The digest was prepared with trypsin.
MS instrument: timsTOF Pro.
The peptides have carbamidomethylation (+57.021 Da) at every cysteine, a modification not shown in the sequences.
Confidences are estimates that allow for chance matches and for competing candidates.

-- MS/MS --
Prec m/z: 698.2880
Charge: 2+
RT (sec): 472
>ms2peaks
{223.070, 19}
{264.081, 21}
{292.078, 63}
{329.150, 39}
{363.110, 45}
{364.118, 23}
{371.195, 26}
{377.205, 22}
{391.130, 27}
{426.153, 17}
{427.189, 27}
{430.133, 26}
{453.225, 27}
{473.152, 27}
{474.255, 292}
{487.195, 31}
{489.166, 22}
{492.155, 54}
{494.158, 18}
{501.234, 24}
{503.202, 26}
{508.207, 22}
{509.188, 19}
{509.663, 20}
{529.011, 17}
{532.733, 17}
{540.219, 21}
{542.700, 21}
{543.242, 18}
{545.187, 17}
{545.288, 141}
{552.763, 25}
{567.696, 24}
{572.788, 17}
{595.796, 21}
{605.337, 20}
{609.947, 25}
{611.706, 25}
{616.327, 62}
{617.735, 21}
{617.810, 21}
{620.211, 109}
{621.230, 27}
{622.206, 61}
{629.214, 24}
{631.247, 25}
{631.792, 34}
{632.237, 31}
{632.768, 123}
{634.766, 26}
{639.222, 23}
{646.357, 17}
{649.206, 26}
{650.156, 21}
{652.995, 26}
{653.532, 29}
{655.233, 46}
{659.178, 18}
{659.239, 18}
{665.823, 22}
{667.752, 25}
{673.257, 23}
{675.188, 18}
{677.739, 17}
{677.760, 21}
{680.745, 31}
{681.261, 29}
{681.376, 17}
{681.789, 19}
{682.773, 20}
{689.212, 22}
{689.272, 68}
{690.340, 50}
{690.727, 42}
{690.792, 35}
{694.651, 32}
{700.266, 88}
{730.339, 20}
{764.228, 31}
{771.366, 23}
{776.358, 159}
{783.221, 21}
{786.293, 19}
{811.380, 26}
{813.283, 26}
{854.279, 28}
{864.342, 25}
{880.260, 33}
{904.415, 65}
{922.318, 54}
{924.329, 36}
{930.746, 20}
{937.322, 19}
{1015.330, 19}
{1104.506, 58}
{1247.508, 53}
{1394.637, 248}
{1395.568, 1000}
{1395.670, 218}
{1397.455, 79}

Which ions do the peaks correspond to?
377.205 → y3 +ETK
474.255 → y4 +P
545.288 → y5 +A
616.327 → y6 +A
776.358 → y7 +C
904.415 → y8 +Q
1104.506 → y10 +AE
632.768 → y11 2+ +C
292.078 → b2 +MC
363.110 → b3 +A
492.155 → b4 +E
620.211 → b5 +Q
922.318 → b8 +CAA
1247.508 → y11-NH3
264.081 → a2
689.272 → p-H2O 2+
1395.568 → p

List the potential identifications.
MCAEQCAAPETK 0.99

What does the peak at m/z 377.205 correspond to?
m/z 377.205 = y3; the last 3 residues (ETK), charge 1+.

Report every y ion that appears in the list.
y3, y4, y5, y6, y7, y8, y10 and y11.